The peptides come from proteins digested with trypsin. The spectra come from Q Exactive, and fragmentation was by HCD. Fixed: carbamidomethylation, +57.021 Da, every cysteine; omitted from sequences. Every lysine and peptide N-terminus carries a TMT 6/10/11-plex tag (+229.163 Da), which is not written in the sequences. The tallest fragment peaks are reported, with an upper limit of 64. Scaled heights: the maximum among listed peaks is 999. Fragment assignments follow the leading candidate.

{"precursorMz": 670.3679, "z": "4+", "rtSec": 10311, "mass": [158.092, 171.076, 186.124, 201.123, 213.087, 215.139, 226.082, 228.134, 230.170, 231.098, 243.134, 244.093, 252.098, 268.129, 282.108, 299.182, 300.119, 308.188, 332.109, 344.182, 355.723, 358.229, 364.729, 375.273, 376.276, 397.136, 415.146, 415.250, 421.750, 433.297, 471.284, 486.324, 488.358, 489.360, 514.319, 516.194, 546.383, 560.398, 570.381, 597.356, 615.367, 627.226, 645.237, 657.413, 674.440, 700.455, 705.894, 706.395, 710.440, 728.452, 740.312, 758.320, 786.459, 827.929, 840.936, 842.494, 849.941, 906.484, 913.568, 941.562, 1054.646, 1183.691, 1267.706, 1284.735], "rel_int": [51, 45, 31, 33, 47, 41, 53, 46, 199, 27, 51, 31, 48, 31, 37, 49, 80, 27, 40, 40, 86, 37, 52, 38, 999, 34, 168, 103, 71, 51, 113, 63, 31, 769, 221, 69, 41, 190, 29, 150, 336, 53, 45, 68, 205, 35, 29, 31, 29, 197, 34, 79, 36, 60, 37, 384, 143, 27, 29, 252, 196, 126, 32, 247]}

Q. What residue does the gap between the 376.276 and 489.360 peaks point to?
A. The residue matching the gap of 113.084 is leucine or isoleucine (L/I), residue mass 113.084.

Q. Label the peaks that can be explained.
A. 376.276 (y1 +K) | 489.360 (y2 +L) | 560.398 (y3 +A) | 674.440 (y4 +N) | 358.229 (b2 +GA) | 415.250 (b3 +G) | 514.319 (b4 +V) | 615.367 (b5 +T) | 728.452 (b6 +L) | 842.494 (b7 +N) | 941.562 (b8 +V) | 1054.646 (b9 +L) | 1183.691 (b10 +E) | 657.413 (y4-NH3) | 786.459 (y5-NH3) | 597.356 (b5-H2O) | 710.440 (b6-H2O) | 486.324 (a4) | 700.455 (a6) | 913.568 (a8) | 201.123 (internal-VT) | 215.139 (internal-TL) | 226.082 (internal-EN-H2O) | 228.134 (internal-LN) | 243.134 (internal-LE) | 244.093 (internal-EN) | 332.109 (internal-SED) | 230.170 (cleaved tag)

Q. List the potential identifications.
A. GAGVTLNVLEM(+15.99)TSEDLENALK [90%]